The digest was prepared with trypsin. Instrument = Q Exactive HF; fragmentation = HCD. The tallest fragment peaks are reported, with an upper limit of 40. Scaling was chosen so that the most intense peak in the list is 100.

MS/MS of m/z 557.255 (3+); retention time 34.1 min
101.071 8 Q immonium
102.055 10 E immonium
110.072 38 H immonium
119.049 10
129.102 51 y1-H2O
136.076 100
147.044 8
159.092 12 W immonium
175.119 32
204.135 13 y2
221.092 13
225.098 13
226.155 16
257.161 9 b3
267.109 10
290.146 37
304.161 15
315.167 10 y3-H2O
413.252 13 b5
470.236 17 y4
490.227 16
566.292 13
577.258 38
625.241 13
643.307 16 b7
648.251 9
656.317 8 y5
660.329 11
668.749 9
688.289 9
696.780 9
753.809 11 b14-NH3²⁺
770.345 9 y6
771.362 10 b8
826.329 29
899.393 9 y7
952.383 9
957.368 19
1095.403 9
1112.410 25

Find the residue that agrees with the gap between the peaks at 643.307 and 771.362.
The residue mass of glutamine (Q) is 128.059, which matches the gap of 128.055.

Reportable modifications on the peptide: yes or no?
Negative.

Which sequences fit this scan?
KGAGVDDQENWHEGK (confident)
Further peaks fit a co-eluting peptide: YGLSHC(+57.02)C(+57.02)SQSGEER/3 at m/z 557.22, with 175.12 (y1), 221.09 (b2), 304.16 (y2), 490.23 (y4), 577.26 (y5), 952.38 (y8), 1112.41 (y9)